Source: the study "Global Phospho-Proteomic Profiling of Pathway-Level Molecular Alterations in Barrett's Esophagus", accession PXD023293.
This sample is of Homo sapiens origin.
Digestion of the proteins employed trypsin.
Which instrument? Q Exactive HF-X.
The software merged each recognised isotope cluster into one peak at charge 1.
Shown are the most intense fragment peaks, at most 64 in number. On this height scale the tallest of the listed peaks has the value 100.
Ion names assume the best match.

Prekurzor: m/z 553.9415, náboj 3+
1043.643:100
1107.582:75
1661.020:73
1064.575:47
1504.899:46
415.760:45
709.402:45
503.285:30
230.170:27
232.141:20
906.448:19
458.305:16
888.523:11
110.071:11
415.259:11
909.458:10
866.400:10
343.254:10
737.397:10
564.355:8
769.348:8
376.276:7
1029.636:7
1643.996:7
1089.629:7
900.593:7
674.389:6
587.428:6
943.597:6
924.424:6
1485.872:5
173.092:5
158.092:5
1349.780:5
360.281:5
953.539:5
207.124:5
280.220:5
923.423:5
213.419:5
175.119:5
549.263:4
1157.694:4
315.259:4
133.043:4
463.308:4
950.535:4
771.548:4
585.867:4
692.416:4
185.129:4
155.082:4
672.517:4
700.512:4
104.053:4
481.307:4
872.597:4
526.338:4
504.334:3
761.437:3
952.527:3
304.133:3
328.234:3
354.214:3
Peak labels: [(175.119, "y1+ +R"), (232.141, "y2+ +G"), (549.263, "y5+ +TTD"), (769.348, "y7+ +GY"), (866.400, "y8+ +P"), (923.423, "y9+ +G"), (343.254, "b1+ +[TMT6plex]-I"), (503.285, "b2+ +C[Carbamidomethyl]"), (737.397, "b4+ +PH"), (158.092, "y1-NH3+"), (315.259, "a1+"), (709.402, "a4+"), (110.071, "imm H"), (133.043, "imm C(cam)"), (230.170, "intact tag"), (924.424, "y9+ 13C")]
Match: [TMT6plex]-IC[Carbamidomethyl]PHGPGYTTDGR, 90%
Mods: a TMT 6/10/11-plex tag on the N-terminus and carbamidomethylation on C2; Formula: C68[13C]4H111N20[15N]O22S; Monoisotopic mass: 1658.8038 Da; Precursor mass error: -0.7 ppm; Share of listed intensity explained: 24%; Protein match: Fibrillin-2 (FBN2, P35556); Location: 2436-2448; Neutral mass: 1658.803 Da